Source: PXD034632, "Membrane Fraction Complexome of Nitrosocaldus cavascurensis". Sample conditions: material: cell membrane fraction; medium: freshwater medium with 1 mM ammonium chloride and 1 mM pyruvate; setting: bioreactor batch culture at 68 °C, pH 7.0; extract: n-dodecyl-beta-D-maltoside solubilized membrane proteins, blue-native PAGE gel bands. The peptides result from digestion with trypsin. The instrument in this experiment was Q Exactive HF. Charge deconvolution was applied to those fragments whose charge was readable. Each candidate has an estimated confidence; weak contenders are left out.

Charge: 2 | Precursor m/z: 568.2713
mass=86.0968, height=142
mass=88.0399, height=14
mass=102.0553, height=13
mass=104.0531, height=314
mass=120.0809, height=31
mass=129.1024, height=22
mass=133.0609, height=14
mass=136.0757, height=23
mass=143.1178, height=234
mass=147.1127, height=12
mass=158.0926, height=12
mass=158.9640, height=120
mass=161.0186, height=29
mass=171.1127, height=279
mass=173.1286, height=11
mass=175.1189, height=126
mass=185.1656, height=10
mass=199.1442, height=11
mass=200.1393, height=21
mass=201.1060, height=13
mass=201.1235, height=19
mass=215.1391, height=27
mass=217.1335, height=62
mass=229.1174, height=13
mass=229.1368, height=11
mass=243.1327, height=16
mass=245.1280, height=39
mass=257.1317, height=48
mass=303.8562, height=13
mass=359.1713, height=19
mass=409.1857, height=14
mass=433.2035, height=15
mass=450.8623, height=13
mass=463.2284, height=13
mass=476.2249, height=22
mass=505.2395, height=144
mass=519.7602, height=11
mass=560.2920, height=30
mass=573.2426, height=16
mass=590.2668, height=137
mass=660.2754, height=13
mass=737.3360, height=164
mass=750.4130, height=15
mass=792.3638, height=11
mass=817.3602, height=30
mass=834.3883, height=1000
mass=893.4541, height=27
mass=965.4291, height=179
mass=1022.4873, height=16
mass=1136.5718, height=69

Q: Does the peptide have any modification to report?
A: No, none.

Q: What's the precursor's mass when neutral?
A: From (m/z − 1.00728) × 2 we get 1134.528 Da.

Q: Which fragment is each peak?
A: 175.1189 y1 +R, 476.2249 y3 +WD, 590.2668 y4 +N, 737.3360 y5 +F, 834.3883 y6 +P, 965.4291 y7 +M, 171.1127 b2 +AV, 158.0926 y1-NH3, 573.2426 y4-NH3, 817.3602 y6-NH3, 409.1857 y6-NH3(2+), 143.1178 a2, 217.1335 int. PF-CO, 245.1280 int. PF, 359.1713 int. PFN, 660.2754 int. PFNWD, 88.0399 imm D, 104.0531 imm M, 120.0809 imm F

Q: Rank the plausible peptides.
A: AVMPFNWDR (prob. 99%)

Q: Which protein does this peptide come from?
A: Putative S-layer domain protein (NCAV_1577, A0A2K5ASX3), residues 220 to 228.

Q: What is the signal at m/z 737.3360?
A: For m/z 737.3360, the assignment is y5: the last 5 residues (FNWDR), charge 1+.

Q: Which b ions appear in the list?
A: b2.

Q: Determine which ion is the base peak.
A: Identity of m/z 834.3883: y6 - the last 6 residues (PFNWDR), charge 1+.